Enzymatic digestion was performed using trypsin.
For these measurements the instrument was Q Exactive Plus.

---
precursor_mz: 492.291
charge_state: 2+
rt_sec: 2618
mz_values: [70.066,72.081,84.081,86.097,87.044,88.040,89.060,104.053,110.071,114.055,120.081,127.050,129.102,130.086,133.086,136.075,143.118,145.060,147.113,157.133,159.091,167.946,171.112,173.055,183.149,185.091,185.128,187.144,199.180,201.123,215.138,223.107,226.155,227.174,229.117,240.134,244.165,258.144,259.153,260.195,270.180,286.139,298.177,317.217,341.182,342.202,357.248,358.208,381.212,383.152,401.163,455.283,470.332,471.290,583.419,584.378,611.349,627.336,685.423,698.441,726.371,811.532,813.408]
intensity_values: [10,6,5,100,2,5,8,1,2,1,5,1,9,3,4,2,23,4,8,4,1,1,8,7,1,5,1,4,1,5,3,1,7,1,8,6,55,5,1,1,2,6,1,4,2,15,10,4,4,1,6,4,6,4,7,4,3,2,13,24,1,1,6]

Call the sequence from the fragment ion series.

At charge 2+, a precursor m/z of 492.291 gives a neutral mass of 982.567 Da.

y-ion ladder, read starting at the C-terminus, from H2O plus a proton (19.018):
y1 147.113: +128.095 = K
y2 244.165: +97.052 = P
y3 357.248: +113.083 = L/I
y4 470.332: +113.084 = L/I
y5 583.419: +113.087 = L/I
y6 698.441: +115.022 = D
y7 811.532: +113.091 = L/I
The last y ion falls 172.04 short of MH+, which corresponds to a gap that could be D + G

b series read N-terminus first; origin at a proton (1.007):
b2 173.055: +172.048 = a gap that could be D + G
b3 286.139: +113.084 = L/I
b4 401.163: +115.024 = D
b6 627.336: +226.173 = a gap consistent with L/I + L/I
The whole peptide (MH+ - H2O) lies 338.23 above the last b ion, matching an open gap

From these steps alone: [172.048]LDLLLPK. I and L are not distinguished.

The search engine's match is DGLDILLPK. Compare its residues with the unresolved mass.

DG accounts for the 172.048 gap (calc. 172.048).
Calculated mass 982.570 Da; observed 982.567 Da.

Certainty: almost certain
Fragment annotation:
70.07  imm(P)
84.08  imm(K-NH3)
86.10  imm(L/I)
88.04  a1+
129.10  y1-H2O+
130.09  y1-NH3+
143.12  int. GL-CO
145.06  a2+
147.11  y1+
171.11  int. GL
173.06  b2+
199.18  int. IL-CO
201.12  int. LD-CO
226.16  y2-H2O+
227.17  int. IL
229.12  int. LD
244.17  y2+
258.14  a3+
286.14  b3+
342.20  int. LDI
357.25  y3+
383.15  b4-H2O+
401.16  b4+
455.28  int. LDIL
470.33  y4+
583.42  y5+
627.34  b6+
698.44  y6+
811.53  y7+